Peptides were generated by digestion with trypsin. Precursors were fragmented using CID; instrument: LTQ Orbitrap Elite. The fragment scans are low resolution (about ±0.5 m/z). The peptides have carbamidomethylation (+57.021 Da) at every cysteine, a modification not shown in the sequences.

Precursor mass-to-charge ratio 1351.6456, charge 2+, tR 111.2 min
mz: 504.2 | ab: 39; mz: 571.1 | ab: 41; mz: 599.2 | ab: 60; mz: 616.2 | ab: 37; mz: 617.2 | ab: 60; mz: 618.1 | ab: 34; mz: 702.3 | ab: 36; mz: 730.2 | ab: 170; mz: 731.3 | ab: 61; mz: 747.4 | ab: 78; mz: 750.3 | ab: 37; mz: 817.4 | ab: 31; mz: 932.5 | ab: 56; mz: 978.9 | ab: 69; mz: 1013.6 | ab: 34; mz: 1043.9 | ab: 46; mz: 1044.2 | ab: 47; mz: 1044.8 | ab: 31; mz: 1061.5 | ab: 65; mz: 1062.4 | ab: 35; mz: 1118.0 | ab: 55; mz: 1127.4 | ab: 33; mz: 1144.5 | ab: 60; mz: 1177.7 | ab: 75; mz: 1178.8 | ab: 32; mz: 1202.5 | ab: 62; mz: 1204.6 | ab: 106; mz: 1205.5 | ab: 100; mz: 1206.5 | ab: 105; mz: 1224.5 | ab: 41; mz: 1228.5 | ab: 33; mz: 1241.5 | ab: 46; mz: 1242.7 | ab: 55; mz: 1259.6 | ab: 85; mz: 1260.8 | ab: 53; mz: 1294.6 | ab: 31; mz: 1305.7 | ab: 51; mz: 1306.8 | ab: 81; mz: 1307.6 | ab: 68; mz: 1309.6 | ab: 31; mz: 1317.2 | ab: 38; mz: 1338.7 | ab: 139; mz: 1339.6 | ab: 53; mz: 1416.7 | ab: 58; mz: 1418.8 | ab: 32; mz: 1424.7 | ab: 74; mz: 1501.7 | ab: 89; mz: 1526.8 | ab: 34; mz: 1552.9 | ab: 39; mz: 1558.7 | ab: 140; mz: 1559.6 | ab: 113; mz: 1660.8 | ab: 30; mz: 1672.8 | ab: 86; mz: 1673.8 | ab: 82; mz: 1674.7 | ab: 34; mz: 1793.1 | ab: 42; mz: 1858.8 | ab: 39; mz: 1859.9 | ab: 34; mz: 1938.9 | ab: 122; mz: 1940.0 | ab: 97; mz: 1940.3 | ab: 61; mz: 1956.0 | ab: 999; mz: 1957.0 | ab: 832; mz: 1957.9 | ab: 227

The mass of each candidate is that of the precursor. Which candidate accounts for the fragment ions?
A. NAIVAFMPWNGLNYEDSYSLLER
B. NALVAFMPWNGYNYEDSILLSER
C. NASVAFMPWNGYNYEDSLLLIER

It is B, NALVAFMPWNGYNYEDSILLSER.

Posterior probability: 0.99
Annotated peaks:
1956.0 y16
1957.0 y16 13C
730.2 b7-NH3
1558.7 y13
1338.7 y11
1938.9 y16-NH3
1559.6 y13 13C
1206.5 y10-H2O
1940.0 y16-NH3 13C
1501.7 y12
1672.8 y14
1259.6 y21++
1673.8 y14 13C
747.4 b7
1061.5 y9
1202.5 y20++
731.3 b7-NH3 13C
617.2 y5
1144.5 b10
932.5 y8
1339.6 y11 13C
1044.2 y17++
1224.5 y10
1858.8 y15
504.2 y4
616.2 b6
1062.4 y9 13C
1859.9 y15 13C
1127.4 b10-NH3
1294.6 y22++
817.4 y7